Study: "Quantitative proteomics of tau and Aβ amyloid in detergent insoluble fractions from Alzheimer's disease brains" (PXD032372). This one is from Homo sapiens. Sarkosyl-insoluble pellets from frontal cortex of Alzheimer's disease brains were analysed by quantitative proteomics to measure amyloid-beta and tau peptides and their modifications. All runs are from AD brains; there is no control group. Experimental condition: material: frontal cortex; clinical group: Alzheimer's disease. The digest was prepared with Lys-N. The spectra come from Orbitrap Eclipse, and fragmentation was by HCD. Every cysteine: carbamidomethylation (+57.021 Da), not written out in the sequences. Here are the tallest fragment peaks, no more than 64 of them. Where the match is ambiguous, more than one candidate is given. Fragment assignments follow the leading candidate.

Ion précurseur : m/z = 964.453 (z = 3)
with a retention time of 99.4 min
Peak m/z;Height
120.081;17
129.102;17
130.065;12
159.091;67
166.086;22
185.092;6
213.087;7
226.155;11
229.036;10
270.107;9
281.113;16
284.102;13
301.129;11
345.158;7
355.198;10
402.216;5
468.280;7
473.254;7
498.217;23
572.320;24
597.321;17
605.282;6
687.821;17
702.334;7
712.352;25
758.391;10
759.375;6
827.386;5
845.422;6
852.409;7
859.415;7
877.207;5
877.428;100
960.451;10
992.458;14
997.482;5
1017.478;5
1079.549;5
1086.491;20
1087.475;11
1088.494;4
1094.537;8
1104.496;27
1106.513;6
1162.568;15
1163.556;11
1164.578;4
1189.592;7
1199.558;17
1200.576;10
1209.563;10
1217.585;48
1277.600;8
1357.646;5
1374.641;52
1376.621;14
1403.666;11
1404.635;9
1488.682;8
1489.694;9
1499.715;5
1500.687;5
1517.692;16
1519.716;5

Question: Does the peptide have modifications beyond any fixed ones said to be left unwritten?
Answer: No, nothing to report.

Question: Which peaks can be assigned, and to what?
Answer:
120.081 Imm-F
159.091 Imm-W
166.086 y1
185.092 internal PD-CO
213.087 internal PD
226.155 internal PK
270.107 internal PDG
281.113 y2
301.129 internal WN
345.158 internal CIA
355.198 internal PKE
402.216 b3
468.280 internal PKEL
473.254 b4
498.217 internal PDGID
572.320 b5
597.321 internal PKELE
687.821 y12++
702.334 b13++
712.352 internal PKELED
758.391 b7
845.422 b8
859.415 y7-H2O
877.428 y7
960.451 b9
992.458 y8
1017.478 b10
1086.491 b11-H2O
1087.475 b11-NH3
1104.496 b11
1162.568 y10
1189.592 a12
1199.558 b12-H2O
1217.585 b12
1277.600 y11
1374.641 y12
1403.666 b13
1488.682 y13
1489.694 y13 iso1
1500.687 b14-NH3
1517.692 b14

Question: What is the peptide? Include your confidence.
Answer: KCIAVGESDGSIWNPDGIDPKELEDF
ID confidence: 99%
Alternatives: none

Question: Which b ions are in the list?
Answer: b3, b4, b5, b7, b8, b9, b10, b11, b12, b13 and b14.

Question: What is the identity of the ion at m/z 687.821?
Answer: Peak m/z 687.821 -> y12++: the last 12 residues (PDGIDPKELEDF), charge 2+.

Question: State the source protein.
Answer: Glutamate dehydrogenase 2, mitochondrial (GLUD2, P49448), residues 326 to 351; it is shared, with other genes numbering 1.